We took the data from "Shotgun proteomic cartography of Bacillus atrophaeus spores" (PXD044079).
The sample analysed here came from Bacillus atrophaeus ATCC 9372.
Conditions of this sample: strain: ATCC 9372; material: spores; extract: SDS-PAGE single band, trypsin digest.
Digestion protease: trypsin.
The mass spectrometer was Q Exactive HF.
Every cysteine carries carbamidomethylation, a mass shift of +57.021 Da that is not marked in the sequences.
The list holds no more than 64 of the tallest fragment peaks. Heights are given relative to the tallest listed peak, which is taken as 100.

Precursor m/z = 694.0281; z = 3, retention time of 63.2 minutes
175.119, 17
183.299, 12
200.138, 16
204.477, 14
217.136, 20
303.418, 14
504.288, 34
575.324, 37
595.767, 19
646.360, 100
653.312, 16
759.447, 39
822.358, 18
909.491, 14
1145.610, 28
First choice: YSEKANEIGESLIAAGGSKR, probability 90%
Elemental formula: C88H146N26O32; Calculated mass: 2079.0596 Da; Intensity explained: 77%; Backbone bonds with an ion: 7 of 19; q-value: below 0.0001; Protein match: Glycosyltransferase (BATR1942_08380, A0ABM5LXI7); Location: 368-387; Organism: Bacillus atrophaeus; Order not fixed by the main ion series: Y1-E7, G9-L12, G16-K19
Assignments: 175.119 y1, 504.288 y5, 575.324 y6, 646.360 y7, 759.447 y8, 1145.610 y12, 822.358 b7, 595.767 b11-H2O^2, 200.138 int KA